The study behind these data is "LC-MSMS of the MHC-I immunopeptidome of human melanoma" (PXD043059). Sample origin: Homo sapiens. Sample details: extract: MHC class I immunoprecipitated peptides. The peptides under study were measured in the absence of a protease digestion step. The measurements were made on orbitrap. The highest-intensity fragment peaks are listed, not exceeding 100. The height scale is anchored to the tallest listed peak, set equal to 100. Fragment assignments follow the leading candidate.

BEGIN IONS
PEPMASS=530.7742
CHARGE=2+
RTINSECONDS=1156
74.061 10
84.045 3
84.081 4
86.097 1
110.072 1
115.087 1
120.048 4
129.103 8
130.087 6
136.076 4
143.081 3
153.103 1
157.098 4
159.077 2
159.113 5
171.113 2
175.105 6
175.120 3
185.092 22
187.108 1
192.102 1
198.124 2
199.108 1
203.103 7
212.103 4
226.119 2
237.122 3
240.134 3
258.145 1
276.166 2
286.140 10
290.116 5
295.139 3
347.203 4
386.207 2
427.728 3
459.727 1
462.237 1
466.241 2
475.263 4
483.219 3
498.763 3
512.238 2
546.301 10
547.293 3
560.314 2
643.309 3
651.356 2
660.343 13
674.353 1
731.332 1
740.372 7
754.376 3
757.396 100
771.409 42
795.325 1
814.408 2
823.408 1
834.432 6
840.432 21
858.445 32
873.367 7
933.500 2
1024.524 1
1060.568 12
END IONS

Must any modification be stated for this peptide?
Nope.

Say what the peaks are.
757.396 y7, 858.445 y8, 185.092 b2-18, 840.432 y8-18, 660.343 y6, 286.140 b3-18, 74.061 a1, 546.301 y5, 740.372 y7-17, 203.103 b2, 175.105 a2, 475.263 y4, 212.103 int PN, 347.203 y3, 175.120 y1, 84.045 immonium Q-17, 171.113 int TP-28, 276.166 y2, 199.108 int TP

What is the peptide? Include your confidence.
TTTPNAQATR (0.99)

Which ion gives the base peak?
m/z: 757.396 | Ion: y7 | Description: the last 7 residues (PNAQATR), charge 1+